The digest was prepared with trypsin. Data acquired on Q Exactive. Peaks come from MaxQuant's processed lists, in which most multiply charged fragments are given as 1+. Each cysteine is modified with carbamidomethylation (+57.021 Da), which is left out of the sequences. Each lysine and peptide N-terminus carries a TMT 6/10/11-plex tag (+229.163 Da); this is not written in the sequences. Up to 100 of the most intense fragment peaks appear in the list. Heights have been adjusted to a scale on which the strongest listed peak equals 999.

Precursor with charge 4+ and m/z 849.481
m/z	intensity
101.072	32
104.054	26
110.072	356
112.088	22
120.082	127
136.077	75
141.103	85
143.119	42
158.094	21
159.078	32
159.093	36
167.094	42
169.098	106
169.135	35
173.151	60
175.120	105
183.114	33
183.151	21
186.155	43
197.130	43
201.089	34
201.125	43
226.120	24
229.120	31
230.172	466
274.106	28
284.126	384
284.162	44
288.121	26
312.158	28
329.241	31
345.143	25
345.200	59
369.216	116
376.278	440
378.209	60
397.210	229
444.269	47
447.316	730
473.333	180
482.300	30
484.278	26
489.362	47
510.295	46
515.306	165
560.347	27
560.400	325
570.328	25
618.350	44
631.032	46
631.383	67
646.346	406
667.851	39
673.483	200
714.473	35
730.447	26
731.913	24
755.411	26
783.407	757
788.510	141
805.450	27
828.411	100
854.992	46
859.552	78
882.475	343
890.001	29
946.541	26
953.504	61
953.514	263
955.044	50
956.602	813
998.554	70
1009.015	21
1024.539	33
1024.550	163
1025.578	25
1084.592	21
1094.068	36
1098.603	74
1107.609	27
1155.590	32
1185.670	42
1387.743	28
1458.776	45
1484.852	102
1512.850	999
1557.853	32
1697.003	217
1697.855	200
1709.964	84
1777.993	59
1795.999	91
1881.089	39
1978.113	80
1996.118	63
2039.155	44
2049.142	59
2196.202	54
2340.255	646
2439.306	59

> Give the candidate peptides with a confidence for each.
DVAMHVAAMKPVSLSAEQVP(+15.99)ADLIAK (very strong)

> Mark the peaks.
mz,ion
101.072,imm. Q
104.054,imm. M
110.072,imm. H
159.078,int(SA)
169.135,int(PV-CO)
183.114,int(SL-H2O)
197.130,int(PV)
201.089,int(AE)
201.125,int(SL)
229.120,int(DL)
230.172,intact tag
284.162,int(PVS)
288.121,int(SAE)
345.200,b1
376.278,y1
444.269,b2
447.316,y2
484.278,int(PVSLS)
515.306,b3
560.347,int(AMK)
560.400,y3
570.328,b12+++
618.350,a4
631.383,int(AAMK)
646.346,b4
673.483,y4
755.411,a5
783.407,b5
788.510,y5
805.450,b11++
854.992,b12++
859.552,y6
882.475,b6
890.001,b13-NH3++
946.541,b14-NH3++
953.504,b7
955.044,b14++
1024.550,b8
1025.578,b16-NH3++
1098.603,b17++
1155.590,b9
1484.852,a10
1512.850,b10
1777.993,b13-H2O
1795.999,b13
1978.113,b15-H2O
1996.118,b15
2049.142,b16-H2O
2196.202,b17

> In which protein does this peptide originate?
Elongation factor Ts (tsf, Q0KA17), residues 174 to 199.